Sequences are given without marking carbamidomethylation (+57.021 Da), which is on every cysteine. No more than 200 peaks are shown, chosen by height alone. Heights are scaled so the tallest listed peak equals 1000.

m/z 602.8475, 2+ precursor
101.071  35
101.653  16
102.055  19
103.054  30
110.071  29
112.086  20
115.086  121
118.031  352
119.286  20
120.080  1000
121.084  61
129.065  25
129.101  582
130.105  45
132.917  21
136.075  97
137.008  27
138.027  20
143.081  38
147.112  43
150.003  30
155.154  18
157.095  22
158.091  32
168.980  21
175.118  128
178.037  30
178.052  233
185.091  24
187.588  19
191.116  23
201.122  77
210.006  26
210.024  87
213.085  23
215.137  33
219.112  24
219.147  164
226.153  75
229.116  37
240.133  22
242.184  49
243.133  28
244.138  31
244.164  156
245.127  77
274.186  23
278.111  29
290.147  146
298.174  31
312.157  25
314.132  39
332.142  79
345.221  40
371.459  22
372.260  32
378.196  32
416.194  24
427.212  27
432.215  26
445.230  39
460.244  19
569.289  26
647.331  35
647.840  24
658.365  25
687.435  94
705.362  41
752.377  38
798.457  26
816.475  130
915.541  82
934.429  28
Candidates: {"AAFVETTLKPK": "confident"}
Mods: none
Molecular formula: C56H93N13O16
Theoretical neutral mass: 1203.6863 Da
Precursor mass error: -4.9 ppm
Bonds covered: 7 of 10
Measured neutral mass: 1203.680 Da
Residues whose order the peaks leave open: T6-L8
Ion assignments:
| m/z | ion |
|---|---|
| 120.080 | F immonium |
| 129.101 | y1-H2O |
| 244.164 | y2 |
| 290.147 | b3 |
| 816.475 | y7 |
| 115.086 | a2 |
| 687.435 | y6 |
| 915.541 | y8 |
| 332.142 | int(ETT) |
| 226.153 | y2-H2O |
| 121.084 | F immonium iso1 |
| 130.105 | y1-H2O iso1 |
| 147.112 | y1 |
| 314.132 | int(ETT-H2O) |
| 143.081 | b2 |
| 372.260 | y3 |
| 102.055 | E immonium |

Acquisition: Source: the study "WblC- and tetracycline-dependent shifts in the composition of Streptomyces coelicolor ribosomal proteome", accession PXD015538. The origin of the sample is Streptomyces coelicolor A3(2). Recorded for this sample: strain: A3(2); material: 70S ribosome fraction; genotype: wild type; treatment: untreated. Peptides were generated by digestion with trypsin. Fragment spectra were generated by HCD and measured on Q Exactive.